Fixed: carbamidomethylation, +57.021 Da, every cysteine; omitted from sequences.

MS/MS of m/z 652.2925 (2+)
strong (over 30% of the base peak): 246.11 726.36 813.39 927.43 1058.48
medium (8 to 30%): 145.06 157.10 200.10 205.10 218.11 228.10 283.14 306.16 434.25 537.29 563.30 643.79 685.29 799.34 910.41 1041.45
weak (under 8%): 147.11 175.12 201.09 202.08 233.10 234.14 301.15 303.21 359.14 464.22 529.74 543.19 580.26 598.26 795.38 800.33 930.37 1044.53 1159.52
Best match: SGTMNSYEMRK
ID confidence: confident, 99%
Mods: none
Molecular formula: C52H86N16O19S2
Theoretical neutral mass: 1302.5697 Da
Explained intensity: 77%
Bonds covered: 9 of 10
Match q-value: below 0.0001
Protein: Calpain-2 catalytic subunit (CAPN2, P17655)
Location: 619-629
Measured neutral mass: 1302.570 Da
Peak assignments: b2 at 145.06, y1 at 147.11, int(NS) at 202.08, int(TM-28) at 205.10, a3 at 218.11, b3-18 at 228.10, int(TM) at 233.10, b3 at 246.11, y2 at 303.21, b4-18 at 359.14, y3 at 434.25, y7^2 at 464.22, y8^2 at 529.74, y4 at 563.30, y9^2 at 580.26, precursor-17^2 at 643.79, y5 at 726.36, y6-18 at 795.38, y6 at 813.39, y7-17 at 910.41, y7 at 927.43, y8-17 at 1041.45, y8 at 1058.48, y9 at 1159.52

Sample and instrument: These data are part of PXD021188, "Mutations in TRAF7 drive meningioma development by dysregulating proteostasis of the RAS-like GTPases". The sample comes from Homo sapiens. Proteolysis: trypsin. The instrument used was Q Exactive HF.